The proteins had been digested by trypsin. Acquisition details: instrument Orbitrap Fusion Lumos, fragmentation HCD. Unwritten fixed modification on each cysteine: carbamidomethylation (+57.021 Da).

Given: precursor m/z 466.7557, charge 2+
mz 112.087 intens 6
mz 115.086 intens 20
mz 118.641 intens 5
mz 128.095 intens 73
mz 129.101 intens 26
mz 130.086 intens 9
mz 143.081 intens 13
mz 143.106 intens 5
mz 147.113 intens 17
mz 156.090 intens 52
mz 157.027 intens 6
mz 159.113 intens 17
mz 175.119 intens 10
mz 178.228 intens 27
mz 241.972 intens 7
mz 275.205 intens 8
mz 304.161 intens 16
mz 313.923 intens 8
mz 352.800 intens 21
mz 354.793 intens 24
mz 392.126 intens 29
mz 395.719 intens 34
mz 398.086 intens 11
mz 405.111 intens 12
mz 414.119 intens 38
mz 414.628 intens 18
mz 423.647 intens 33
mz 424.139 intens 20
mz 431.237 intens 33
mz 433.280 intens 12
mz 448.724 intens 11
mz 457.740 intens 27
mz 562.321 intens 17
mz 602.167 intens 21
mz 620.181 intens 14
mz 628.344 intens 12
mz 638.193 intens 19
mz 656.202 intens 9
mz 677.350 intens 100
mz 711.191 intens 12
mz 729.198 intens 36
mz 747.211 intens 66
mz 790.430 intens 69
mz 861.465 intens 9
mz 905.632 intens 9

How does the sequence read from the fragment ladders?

The uncharged mass of the precursor at m/z 466.7557 (2+) is 931.497 Da.

y ions, from the C-terminus, starting at water plus a proton (19.018):
y1 147.113: +128.095 = K
y2 275.205: +128.092 = K
y4 433.280: +158.075 = perhaps A + S, or G + T (order unknown)
y5 562.321: +129.041 = E
y6 677.350: +115.029 = D
y7 790.430: +113.080 = L/I
y8 861.465: +71.035 = A
From the last y ion up to MH+: 71.04 = A

The steps fix AALDE<158.075>KK, where a mass stands for residues that they leave open. L = Leu or Ile.

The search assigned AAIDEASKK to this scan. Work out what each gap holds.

- AS: calculated 158.069, observed 158.075
Its calculated mass is 931.497 Da, and the precursor gives 931.497.

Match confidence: very strong
Interpreted peaks: 147.113 y1 | 275.205 y2 | 433.280 y4 | 562.321 y5 | 677.350 y6 | 790.430 y7 | 395.719 y7++ | 861.465 y8 | 431.237 y8++ | 143.081 b2 | 129.101 y1-H2O | 130.086 y1-NH3 | 115.086 a2